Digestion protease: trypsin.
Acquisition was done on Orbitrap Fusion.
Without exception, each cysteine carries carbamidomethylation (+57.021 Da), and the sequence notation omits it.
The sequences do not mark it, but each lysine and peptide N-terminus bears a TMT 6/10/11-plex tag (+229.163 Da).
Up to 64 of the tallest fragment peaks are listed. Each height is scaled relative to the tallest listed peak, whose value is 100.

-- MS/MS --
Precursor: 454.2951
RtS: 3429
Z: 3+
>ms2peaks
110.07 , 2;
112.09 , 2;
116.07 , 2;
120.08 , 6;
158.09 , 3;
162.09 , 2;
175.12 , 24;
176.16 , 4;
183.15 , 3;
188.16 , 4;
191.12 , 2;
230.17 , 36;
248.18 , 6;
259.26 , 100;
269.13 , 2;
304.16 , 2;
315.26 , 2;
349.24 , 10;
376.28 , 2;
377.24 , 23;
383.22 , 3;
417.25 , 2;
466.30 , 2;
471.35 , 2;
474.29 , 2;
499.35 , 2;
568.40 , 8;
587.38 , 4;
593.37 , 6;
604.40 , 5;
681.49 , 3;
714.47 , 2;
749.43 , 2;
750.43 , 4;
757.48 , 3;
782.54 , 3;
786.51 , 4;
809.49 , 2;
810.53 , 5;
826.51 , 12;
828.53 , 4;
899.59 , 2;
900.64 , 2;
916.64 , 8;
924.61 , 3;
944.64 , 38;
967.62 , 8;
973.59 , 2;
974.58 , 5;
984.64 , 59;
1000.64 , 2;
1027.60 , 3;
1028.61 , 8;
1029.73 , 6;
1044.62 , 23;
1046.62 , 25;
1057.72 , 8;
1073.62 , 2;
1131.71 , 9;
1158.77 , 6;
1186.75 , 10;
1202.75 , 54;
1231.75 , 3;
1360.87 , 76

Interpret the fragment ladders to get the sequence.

At charge 3+, a precursor m/z of 454.2951 gives a neutral mass of 1359.863 Da.

Here is the y series, read from the C-terminus and starting from water plus a proton (19.018):
y1 175.12: +156.10 = R
y2 304.16: +129.04 = E
y3 417.25: +113.09 = L/I
y? 984.64: +567.39 = an unresolved gap
From the final y ion to the full peptide (MH+): 376.23 = F with the terminal +229.16

b ladder from the N-terminus, baseline proton = 1.007:
b1 377.24: +376.23 = F with the terminal +229.16
b2 474.29: +97.05 = P
b3 587.38: +113.09 = L/I
b4 944.64: +357.26 = K(+229.16)
b5 1057.72: +113.08 = L/I
Step from the last b ion to MH+ less water: 285.14 = a gap that fits E + R, or V + W (order open)

The match is the peptide FPIKLER. Its calculated mass is 1359.864 Da. Caveat: nothing in these steps tells L from I.

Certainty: confident, 99%
Matched peaks:
175.12: y1
304.16: y2
417.25: y3
984.64: y6
377.24: b1
474.29: b2
587.38: b3
944.64: b4
1057.72: b5
158.09: y1-NH3
757.48: y4-NH3
967.62: y6-NH3
349.24: a1
916.64: a4
1029.73: a5
1360.87: precursor
568.40: int PIK
681.49: int PIKL
810.53: int PIKLE
112.09: R-NH3 immonium
120.08: F immonium
230.17: whole tag